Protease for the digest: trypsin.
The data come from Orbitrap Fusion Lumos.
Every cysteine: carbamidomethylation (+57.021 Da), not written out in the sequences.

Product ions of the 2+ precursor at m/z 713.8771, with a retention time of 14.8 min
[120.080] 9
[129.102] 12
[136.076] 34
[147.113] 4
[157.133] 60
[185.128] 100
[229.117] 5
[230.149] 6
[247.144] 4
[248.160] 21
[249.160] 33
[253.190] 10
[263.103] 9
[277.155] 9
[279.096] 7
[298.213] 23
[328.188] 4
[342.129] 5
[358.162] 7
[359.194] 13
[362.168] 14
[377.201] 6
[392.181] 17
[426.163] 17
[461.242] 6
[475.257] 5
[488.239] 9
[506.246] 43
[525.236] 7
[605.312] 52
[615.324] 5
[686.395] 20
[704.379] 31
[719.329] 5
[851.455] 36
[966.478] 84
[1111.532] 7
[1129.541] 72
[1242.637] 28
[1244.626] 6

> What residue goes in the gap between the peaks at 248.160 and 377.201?
A difference of 129.041 is observed; it matches glutamate (E), residue mass 129.043.

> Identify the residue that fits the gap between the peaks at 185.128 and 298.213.
The residue mass of leucine or isoleucine (L/I) is 113.084, which matches the gap of 113.085.

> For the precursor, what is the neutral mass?
1425.740 Da, calculated as (m/z − 1.00728) × 2.

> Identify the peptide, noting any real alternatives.
#1 LALYDFVVEETK - confident

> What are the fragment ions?
imm. F = 120.080; y1-H2O = 129.102; imm. Y = 136.076; y1 = 147.113; a2 = 157.133; b2 = 185.128; VE internal = 229.117; y2-H2O = 230.149; FV internal = 247.144; y2 = 248.160; LY-CO internal = 249.160; DF internal = 263.103; LY internal = 277.155; YD internal = 279.096; b3 = 298.213; VVE internal = 328.188; VEE internal = 358.162; y3-H2O = 359.194; DFV internal = 362.168; y3 = 377.201; LYD internal = 392.181; YDF internal = 426.163; DFVV internal = 461.242; FVVE internal = 475.257; y4-H2O = 488.239; y4 = 506.246; YDFV internal = 525.236; y5 = 605.312; y6 = 704.379; y7 = 851.455; y8 = 966.478; y9-H2O = 1111.532; y9 = 1129.541; y10 = 1242.637

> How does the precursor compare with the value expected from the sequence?
We calculate m/z 713.8769, so the error is +0.3 ppm.

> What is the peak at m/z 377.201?
That's y3 at m/z 377.201, in other words the last 3 residues (ETK), charge 1+.

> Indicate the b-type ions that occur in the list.
b2 and b3.

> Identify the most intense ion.
m/z 185.128 = b2; the first 2 residues (LA), charge 1+.